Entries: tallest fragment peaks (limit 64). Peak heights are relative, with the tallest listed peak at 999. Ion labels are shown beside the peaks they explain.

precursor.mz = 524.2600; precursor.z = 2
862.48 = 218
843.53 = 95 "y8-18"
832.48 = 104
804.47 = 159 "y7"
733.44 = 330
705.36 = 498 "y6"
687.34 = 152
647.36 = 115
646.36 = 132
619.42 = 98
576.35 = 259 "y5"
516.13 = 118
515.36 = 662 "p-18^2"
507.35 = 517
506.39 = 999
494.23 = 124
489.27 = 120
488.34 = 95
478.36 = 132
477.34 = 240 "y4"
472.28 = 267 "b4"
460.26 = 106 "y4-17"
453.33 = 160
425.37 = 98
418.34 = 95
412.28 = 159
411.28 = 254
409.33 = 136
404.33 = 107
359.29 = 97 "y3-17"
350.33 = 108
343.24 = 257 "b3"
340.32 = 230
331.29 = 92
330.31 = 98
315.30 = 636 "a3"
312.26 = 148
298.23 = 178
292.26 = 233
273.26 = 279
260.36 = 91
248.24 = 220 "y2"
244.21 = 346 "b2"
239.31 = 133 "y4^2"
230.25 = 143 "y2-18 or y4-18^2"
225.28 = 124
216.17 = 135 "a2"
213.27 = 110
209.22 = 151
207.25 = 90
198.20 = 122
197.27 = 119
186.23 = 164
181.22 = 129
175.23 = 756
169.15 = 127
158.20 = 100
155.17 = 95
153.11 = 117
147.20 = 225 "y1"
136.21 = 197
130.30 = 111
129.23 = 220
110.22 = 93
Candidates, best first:
  (+26.02)-C(+57.02)GVEVTQTK: fairly confident, 90%
Mods: an acetaldehyde adduct on the N-terminus and carbamidomethylation on C1
Theoretical neutral mass: 1046.5066 Da
Mass error: -1.1 ppm
Intensity explained: 34%
Bond coverage: 6 of 8
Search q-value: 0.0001
Order not fixed by the main ion series: C1-G2, T6-Q7

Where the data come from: Biological source: Salmonella phage SPN3US. The sample: material: cells; medium: M9CA medium with glucose. Proteolysis was carried out with trypsin. Acquisition was done on Orbitrap Fusion Lumos. Fragment m/z values are accurate only to about 0.5.